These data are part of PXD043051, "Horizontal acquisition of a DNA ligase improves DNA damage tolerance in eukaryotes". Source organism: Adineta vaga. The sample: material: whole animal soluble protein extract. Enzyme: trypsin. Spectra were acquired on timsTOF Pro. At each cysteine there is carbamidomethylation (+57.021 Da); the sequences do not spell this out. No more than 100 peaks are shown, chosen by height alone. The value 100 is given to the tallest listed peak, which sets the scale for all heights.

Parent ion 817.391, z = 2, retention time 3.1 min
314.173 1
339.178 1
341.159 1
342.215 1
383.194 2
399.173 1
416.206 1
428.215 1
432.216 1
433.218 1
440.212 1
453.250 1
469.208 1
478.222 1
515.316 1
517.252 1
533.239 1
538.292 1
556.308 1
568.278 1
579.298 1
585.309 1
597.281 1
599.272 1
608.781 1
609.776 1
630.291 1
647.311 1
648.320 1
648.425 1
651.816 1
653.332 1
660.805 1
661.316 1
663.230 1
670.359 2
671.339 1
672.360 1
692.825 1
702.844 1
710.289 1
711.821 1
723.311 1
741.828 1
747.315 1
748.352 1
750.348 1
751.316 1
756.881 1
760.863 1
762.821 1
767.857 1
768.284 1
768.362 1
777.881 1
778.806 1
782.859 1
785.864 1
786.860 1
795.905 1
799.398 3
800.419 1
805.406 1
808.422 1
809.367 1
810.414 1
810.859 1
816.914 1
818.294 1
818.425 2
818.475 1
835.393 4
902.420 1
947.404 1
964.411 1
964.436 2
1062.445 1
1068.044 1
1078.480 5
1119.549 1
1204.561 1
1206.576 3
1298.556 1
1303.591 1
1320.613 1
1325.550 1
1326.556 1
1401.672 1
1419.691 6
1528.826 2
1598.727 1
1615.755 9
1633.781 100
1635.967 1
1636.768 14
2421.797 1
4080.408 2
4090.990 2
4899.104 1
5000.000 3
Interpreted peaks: y5 at 647.311, y7 at 835.393, y8 at 964.436, y9 at 1078.480, y10 at 1206.576, y11 at 1320.613, y12 at 1419.691, y13 2+ at 767.857, b3 at 314.173, b4 at 428.215, b5 at 556.308, b6 at 670.359, b7 at 799.398, y5-NH3 at 630.291, y8-NH3 at 947.404, y11-NH3 at 1303.591, y12-H2O at 1401.672, b6-NH3 at 653.332, prec at 1633.781, y5 M+1 at 648.320, y13 2+ M+1 at 768.362
Best candidate: VDVNKNESTNTQER 0.90
Mods: none
Formula: C64H108N22O28
Share of listed intensity explained: 66%
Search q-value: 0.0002
Order not shown by the fragments: S8-T9, N10-R14